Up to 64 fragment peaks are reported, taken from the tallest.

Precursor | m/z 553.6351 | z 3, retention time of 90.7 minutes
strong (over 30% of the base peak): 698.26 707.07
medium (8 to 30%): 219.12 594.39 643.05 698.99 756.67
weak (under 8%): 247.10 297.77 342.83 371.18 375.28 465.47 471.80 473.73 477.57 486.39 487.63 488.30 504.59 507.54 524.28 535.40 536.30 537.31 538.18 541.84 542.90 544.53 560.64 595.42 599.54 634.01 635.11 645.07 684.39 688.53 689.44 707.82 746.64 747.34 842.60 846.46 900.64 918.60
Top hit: FVQSLLETFPVHNK [secure, 99%]
Modifications: none
Calculated monoisotopic mass: 1657.8828 Da
Source protein: Haloacid dehalogenase-like hydrolase (NWMN_0517, A0A0H3K6G3)
Location: 26-39
Explained peaks:
y(12)²⁺ 707.07
y(12)-H2O²⁺ or y(12)-NH3²⁺ 698.26
y(11)²⁺ 643.05
a(2) 219.12
y(13)²⁺ 756.67
y(5) 594.39
b(2) 247.10
y(9)²⁺ 542.90
y(10)²⁺ 599.54
b(3) 375.28
y(12)³⁺ 471.80
y(5) M+1 595.42

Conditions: Material from Staphylococcus aureus subsp. aureus str. Newman was analysed. The sample: strain: Newman; material: cells; medium: chemically defined medium without methionine; treatment: methionine addition after methionine deprivation; dose: 10 mM methionine; time: 60 min after methionine addition; method: Orbitrap Elite, label-free. The proteins were cleaved with trypsin. Fragmentation type: CID. Fragment m/z values are accurate only to about 0.5.